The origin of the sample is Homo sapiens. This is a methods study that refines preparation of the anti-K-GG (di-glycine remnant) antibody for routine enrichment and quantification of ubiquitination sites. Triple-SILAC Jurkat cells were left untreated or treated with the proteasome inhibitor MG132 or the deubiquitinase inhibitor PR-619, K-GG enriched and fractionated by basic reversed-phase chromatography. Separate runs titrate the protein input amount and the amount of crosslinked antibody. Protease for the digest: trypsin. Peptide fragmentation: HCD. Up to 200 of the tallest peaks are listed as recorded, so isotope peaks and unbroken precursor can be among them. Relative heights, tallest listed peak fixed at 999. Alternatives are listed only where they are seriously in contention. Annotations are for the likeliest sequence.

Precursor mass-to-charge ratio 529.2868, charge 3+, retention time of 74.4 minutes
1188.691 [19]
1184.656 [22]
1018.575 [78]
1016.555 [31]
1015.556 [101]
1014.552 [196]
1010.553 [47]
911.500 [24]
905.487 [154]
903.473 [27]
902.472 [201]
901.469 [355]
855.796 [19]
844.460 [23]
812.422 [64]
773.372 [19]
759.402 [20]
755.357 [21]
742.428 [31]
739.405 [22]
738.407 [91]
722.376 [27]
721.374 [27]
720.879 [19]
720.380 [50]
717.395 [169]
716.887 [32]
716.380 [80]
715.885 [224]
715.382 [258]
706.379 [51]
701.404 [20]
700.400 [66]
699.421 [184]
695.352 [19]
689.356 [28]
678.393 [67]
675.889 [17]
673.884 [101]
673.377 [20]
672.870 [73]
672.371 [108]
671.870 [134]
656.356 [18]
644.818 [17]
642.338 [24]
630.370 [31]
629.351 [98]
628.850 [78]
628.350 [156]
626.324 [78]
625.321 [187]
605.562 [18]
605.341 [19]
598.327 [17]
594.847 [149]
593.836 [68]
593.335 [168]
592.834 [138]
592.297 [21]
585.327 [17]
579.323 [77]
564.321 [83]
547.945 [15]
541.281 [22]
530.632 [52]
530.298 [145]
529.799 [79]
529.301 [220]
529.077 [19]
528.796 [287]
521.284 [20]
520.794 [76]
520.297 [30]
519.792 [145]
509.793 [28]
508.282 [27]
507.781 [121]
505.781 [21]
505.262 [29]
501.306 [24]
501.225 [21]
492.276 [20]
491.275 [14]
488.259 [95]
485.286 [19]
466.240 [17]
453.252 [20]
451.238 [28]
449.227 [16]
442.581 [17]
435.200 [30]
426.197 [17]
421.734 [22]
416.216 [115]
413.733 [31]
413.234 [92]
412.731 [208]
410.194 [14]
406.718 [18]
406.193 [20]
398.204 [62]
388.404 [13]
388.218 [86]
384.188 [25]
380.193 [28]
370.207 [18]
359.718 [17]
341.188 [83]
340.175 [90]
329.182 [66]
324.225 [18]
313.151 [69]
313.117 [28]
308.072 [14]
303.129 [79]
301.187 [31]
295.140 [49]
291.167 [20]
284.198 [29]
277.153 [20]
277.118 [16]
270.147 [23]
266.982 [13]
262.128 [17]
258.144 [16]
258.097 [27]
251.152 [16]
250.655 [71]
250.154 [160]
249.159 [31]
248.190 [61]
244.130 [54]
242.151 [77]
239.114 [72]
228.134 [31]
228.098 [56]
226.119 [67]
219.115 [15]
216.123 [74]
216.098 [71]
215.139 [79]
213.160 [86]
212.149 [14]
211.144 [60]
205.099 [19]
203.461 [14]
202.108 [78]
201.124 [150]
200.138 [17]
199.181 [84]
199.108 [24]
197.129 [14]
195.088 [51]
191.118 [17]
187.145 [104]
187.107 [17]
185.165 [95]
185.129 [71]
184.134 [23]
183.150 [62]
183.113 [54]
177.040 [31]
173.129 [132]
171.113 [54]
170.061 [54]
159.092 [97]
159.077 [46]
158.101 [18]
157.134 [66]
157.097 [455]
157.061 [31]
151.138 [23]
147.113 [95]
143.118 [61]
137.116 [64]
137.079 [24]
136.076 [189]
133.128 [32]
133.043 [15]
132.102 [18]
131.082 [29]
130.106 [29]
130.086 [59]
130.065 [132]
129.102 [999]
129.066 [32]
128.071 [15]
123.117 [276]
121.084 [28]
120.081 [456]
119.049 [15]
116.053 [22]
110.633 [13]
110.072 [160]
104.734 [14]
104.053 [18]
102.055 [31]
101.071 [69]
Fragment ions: 147.113: y1 +K | 341.188: y3 +GH | 488.259: y4 +F | 625.321: y5 +H | 738.407: y6 +L | 901.469: y7 +Y | 451.238: y7²⁺ | 1014.552: y8 +I | 507.781: y8²⁺ | 564.321: y9²⁺ +L | 1184.656: y10 +G | 592.834: y10²⁺ | 628.350: y11²⁺ +A | 671.870: y12²⁺ +S | 715.382: y13²⁺ +S | 157.097: b1 +[+43.0058]-L | 244.130: b2 +S | 720.380: b13²⁺ | 130.086: y1-NH3 | 721.374: y6-NH3 | 706.379: y13-H2O²⁺ | 226.119: b2-H2O | 313.151: b3-H2O | 384.188: b4-H2O | 129.102: a1 | 101.071: int AG-CO | 129.066: int AG | 131.082: int SA-CO | 143.118: int GL-CO | 159.077: int SA | 171.113: int GL | 195.088: int GH | 205.099: int FG | 216.098: int SAG | 242.151: int AGL | 249.159: int IY-CO | 251.152: int LH | 277.153: int IY | 284.198: int GLI | 303.129: int SSAG | 329.182: int SAGL | 110.072: Imm-H | 120.081: Imm-F | 136.076: Imm-Y | 121.084: Imm-F isotope | 130.106: a1 isotope | 137.079: Imm-Y isotope | 158.101: b1 isotope | 508.282: y8²⁺ isotope | 593.335: y10²⁺ isotope | 593.836: y10²⁺ 2nd isotope | 626.324: y5 isotope | 628.850: y11²⁺ isotope | 629.351: y11²⁺ 2nd isotope | 672.371: y12²⁺ isotope | 672.870: y12²⁺ 2nd isotope | 673.377: y12²⁺ 3rd isotope | 715.885: y13²⁺ isotope | 720.879: b13²⁺ isotope | 739.405: y6 isotope | 902.472: y7 isotope | 903.473: y7 2nd isotope | 1015.556: y8 isotope | 1016.555: y8 2nd isotope
Proposed peptide: [+43.0058]-LSSAGLIYLHFGHK
Assignment confidence: 0.99
Also possible: none
Modified residues: carbamylation on the N-terminus
Molecular formula: C74H112N20O19
Error: -1.7 ppm
Matched intensity: 50%
Protein match: MYG1 exonuclease (MYG1, Q9HB07)
Position in protein: 129-142
Species: Homo sapiens
Measured neutral mass: 1584.839 Da
Order taken from the database: G12-H13